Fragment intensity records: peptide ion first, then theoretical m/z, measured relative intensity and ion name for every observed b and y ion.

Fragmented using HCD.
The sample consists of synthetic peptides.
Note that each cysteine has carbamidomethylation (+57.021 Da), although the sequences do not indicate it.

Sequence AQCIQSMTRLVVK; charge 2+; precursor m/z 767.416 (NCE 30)
147.113 1.00 y1
200.103 0.68 b2
246.181 0.67 y2
360.134 0.82 b3
538.752 0.34 b9 2+
595.294 0.34 b10 2+
667.868 0.60 y11 2+
933.555 0.71 y8
1061.614 0.90 y9
1174.698 0.44 y10
1189.582 0.43 b10
1288.650 0.87 b11
1334.728 0.60 y11
1387.719 0.68 b12

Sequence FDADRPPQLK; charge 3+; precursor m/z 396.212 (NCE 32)
147.113 1.00 y1
260.197 0.55 y2
263.103 0.21 b2
351.664 0.02 b6 2+
369.735 0.31 y6 2+
388.255 0.03 y3
427.248 0.10 y7 2+
462.767 0.71 y8 2+
485.308 0.11 y4
520.280 0.78 y9 2+
582.361 0.32 y5
605.268 0.02 b5
738.462 0.05 y6
853.489 0.11 y7

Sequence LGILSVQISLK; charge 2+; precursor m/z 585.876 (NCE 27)
147.113 0.05 y1
171.113 0.07 b2
260.197 0.02 y2
284.197 0.49 b3
347.229 0.10 y3
397.281 0.09 b4
444.282 0.05 y8 2+
460.313 0.04 y4
484.313 0.01 b5
500.824 0.06 y9 2+
588.372 0.14 y5
687.440 0.19 y6
711.440 0.02 b7
774.472 1.00 y7
824.524 0.01 b8
887.556 0.85 y8
1000.640 0.07 y9
1057.662 0.23 y10

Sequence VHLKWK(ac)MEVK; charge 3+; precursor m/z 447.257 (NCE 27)
147.113 0.29 y1
237.135 0.65 b2
246.181 0.45 y2
350.219 0.08 b3
375.224 0.02 y3
417.753 0.06 b6 2+
483.273 0.10 b7 2+
495.776 0.24 y7 2+
506.264 0.12 y4
547.794 0.39 b8 2+
552.318 1.00 y8 2+
620.847 0.61 y9 2+
676.370 0.12 y5
834.498 0.02 b6
862.449 0.41 y6
990.544 0.06 y7

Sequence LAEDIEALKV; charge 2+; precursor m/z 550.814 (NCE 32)
118.086 0.19 y1
185.128 0.98 b2
246.181 0.66 y2
314.171 0.33 b3
359.265 0.23 y3
429.198 0.62 b4
430.302 0.31 y4
542.282 0.16 b5
559.345 0.34 y5
671.325 0.20 b6
672.429 0.23 y6
742.362 0.16 b7
787.456 0.51 y7
916.499 1.00 y8
987.536 0.91 y9

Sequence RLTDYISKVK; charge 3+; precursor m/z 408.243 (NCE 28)
147.113 0.05 y1
231.158 0.04 y4 2+
246.181 0.15 y2
270.192 0.05 b2
287.700 0.04 y5 2+
369.231 0.04 y6 2+
371.240 0.05 b3
374.276 0.06 y3
461.308 0.76 y4
486.267 1.00 b4
538.809 0.02 b9 2+
574.392 0.19 y5
649.330 0.57 b5
737.456 0.02 y6
762.414 0.03 b6
849.446 0.01 b7

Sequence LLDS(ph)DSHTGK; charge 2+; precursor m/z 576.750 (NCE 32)
147.113 0.26 y1
204.134 0.47 y2
227.175 1.00 b2
305.182 0.62 y3
342.202 0.20 b3
442.241 0.23 y4
463.666 0.12 y8 2+
520.208 0.74 y9 2+
529.273 0.56 y5
644.300 0.25 y6
811.298 0.62 y7
848.319 0.05 b7
926.325 0.92 y8
1039.409 0.31 y9

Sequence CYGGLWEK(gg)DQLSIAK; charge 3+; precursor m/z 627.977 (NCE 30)
147.113 0.43 y1
218.150 0.75 y2
324.101 0.34 b2
331.234 0.23 y3
381.123 0.20 b3
418.266 0.63 y4
438.144 0.20 b4
508.790 0.30 y8 2+
531.350 0.40 y5
551.228 0.24 b5
554.748 0.04 b8 2+
573.312 0.13 y9 2+
612.261 0.03 b9 2+
659.409 0.32 y6
666.351 0.50 y10 2+
676.290 0.04 b10 2+
722.893 0.42 y11 2+
737.308 0.18 b6
751.404 0.22 y12 2+
774.436 1.00 y7
779.915 0.61 y13 2+
861.446 0.17 y14 2+
866.350 0.17 b7
1016.573 0.49 y8
1145.616 0.36 y9
1331.695 0.06 y10

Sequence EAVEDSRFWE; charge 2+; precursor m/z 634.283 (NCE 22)
148.060 0.56 y1
201.087 0.41 b2
300.155 0.22 b3
334.140 0.27 y2
429.198 0.08 b4
467.717 0.03 b8 2+
481.208 0.08 y3
484.709 0.13 y7 2+
534.243 0.36 y8 2+
544.225 0.05 b5
560.757 0.23 b9 2+
569.762 0.03 y9 2+
637.309 0.08 y4
724.341 0.30 y5
787.358 0.07 b7
839.368 0.67 y6
934.427 0.30 b8
968.411 1.00 y7
1067.479 0.38 y8
1120.506 0.27 b9
1138.516 0.04 y9

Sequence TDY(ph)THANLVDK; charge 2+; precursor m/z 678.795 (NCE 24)
147.113 0.25 y1
217.082 0.10 b2
262.140 0.56 y2
361.208 0.16 y3
449.243 0.01 y8 2+
460.112 0.23 b3
474.292 0.10 y4
498.695 0.07 b8 2+
561.159 0.17 b4
570.758 1.00 y9 2+
588.335 0.21 y5
605.742 0.12 b10 2+
628.271 0.29 y10 2+
659.372 0.41 y6
698.218 0.24 b5
769.255 0.20 b6
796.431 0.37 y7
883.298 0.13 b7
897.479 0.26 y8
996.382 0.28 b8
1095.451 0.48 b9
1140.509 0.11 y9
1210.478 0.36 b10
1255.535 0.02 y10

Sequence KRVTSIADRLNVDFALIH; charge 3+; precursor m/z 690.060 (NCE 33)
156.077 1.00 y1
269.161 0.14 y2
285.203 0.02 b2
382.245 0.01 y3
514.304 0.02 b9 2+
600.350 0.01 y5
627.867 0.01 b11 2+
734.915 0.35 b13 2+
808.449 0.09 b14 2+
843.968 0.30 b15 2+
871.500 0.05 b8
892.489 0.03 y16 2+
900.510 0.40 b16 2+
957.052 0.16 b17 2+

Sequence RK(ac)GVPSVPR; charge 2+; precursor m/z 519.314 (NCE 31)
175.119 0.33 y1
272.172 0.25 y2
327.214 0.07 b2
371.240 0.03 y3
441.264 0.07 y8 2+
483.304 0.19 b4
555.325 0.27 y5
667.389 0.24 b6
711.415 0.29 y7
766.457 1.00 b7
863.510 0.16 b8
881.520 0.53 y8